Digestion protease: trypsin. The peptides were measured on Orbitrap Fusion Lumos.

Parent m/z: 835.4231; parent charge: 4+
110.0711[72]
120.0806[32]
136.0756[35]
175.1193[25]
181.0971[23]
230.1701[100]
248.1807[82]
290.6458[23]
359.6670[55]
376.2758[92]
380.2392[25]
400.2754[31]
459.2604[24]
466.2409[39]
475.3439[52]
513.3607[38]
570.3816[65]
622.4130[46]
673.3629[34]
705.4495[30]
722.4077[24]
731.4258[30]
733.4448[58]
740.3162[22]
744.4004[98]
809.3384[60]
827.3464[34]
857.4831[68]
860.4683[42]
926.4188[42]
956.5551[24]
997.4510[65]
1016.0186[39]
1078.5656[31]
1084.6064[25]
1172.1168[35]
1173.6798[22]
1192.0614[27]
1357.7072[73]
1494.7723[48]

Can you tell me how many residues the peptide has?
29 residues in total.

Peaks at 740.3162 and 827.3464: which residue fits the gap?
A difference of 87.0302 is observed; it matches serine (S), residue mass 87.0320.

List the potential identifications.
HSQLNC[Carbamidomethyl]SVAPTLFLEFHGSEQVLAEQLQR
P(correct): 99%

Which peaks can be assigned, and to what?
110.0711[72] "immonium H"
120.0806[32] "immonium F"
136.0756[35] "n/a"
175.1193[25] "y1"
181.0971[23] "n/a"
230.1701[100] "n/a"
248.1807[82] "n/a"
290.6458[23] "b5^2"
359.6670[55] "n/a"
376.2758[92] "n/a"
380.2392[25] "n/a"
400.2754[31] "n/a"
459.2604[24] "int. PTLF"
466.2409[39] "b4"
475.3439[52] "n/a"
513.3607[38] "n/a"
570.3816[65] "n/a"
622.4130[46] "n/a"
673.3629[34] "y5"
705.4495[30] "n/a"
722.4077[24] "n/a"
731.4258[30] "n/a"
733.4448[58] "n/a"
740.3162[22] "b6"
744.4004[98] "y6"
809.3384[60] "b7-H2O"
827.3464[34] "b7"
857.4831[68] "y7"
860.4683[42] "n/a"
926.4188[42] "b8"
956.5551[24] "y8"
997.4510[65] "b9"
1016.0186[39] "y17^2"
1078.5656[31] "n/a"
1084.6064[25] "y9"
1172.1168[35] "n/a"
1173.6798[22] "n/a"
1192.0614[27] "b21^2"
1357.7072[73] "y12"
1494.7723[48] "y13"

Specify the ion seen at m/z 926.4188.
The identity of the m/z 926.4188 peak is b8: the first 8 residues (HSQLNCSV), charge 1+.

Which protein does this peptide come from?
D-lactate dehydrogenase (cytochrome) (LDHD, A0ABI7W2B1), residues 426 to 454.